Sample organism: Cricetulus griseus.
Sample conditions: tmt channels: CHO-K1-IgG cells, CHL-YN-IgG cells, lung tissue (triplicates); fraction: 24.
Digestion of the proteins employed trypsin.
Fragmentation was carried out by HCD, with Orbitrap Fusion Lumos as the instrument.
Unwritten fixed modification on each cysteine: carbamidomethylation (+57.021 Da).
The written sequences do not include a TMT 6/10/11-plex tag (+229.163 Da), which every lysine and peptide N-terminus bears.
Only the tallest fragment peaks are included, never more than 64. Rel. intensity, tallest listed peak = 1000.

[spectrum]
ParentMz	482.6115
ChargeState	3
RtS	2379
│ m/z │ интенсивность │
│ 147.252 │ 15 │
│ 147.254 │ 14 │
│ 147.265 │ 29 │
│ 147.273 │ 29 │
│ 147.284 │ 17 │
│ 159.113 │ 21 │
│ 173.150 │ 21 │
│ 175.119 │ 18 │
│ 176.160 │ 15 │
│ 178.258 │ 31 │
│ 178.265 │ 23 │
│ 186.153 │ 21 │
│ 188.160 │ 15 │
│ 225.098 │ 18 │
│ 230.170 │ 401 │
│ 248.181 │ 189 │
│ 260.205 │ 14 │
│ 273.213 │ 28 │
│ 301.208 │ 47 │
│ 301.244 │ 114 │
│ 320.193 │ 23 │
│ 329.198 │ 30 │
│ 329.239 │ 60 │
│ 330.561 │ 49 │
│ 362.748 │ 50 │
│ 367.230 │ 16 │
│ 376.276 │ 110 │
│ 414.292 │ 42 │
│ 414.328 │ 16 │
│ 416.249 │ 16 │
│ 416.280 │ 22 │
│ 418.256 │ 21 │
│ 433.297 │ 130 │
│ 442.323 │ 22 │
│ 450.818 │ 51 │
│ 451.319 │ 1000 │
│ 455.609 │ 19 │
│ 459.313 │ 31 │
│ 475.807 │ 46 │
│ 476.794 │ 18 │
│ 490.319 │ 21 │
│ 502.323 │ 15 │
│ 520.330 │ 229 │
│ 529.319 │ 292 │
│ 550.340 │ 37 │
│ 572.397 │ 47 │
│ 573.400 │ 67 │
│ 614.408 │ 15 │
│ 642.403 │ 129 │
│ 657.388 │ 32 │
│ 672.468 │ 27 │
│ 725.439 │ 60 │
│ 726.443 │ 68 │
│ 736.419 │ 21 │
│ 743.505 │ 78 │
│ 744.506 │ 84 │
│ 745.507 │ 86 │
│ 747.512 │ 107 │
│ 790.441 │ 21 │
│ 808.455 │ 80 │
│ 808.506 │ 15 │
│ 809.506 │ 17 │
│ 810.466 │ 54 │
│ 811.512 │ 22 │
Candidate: ALDLM[Oxidation]HSGK
Estimated probability: 99%
Mods: oxidation on M5
Chemical formula: C57[13C]8H110N14[15N]2O18S
Error: +0.9 ppm
Bonds covered: 8 of 8
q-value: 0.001
Source protein: S-(hydroxymethyl)glutathione dehydrogenase (Adh5, A0A061ILB4)
Organism: Cricetulus griseus
Labelled peaks: 230.170: tag ion | 273.213: a1 | 301.208: b1 | 320.193: y4-H2O++ | 329.198: y4++ | 376.276: y1 | 414.292: b2 | 433.297: y2 | 502.323: y3-H2O | 520.330: y3 | 529.319: b3 | 614.408: a4 | 642.403: b4 | 657.388: y4 | 725.439: b5-CH4SO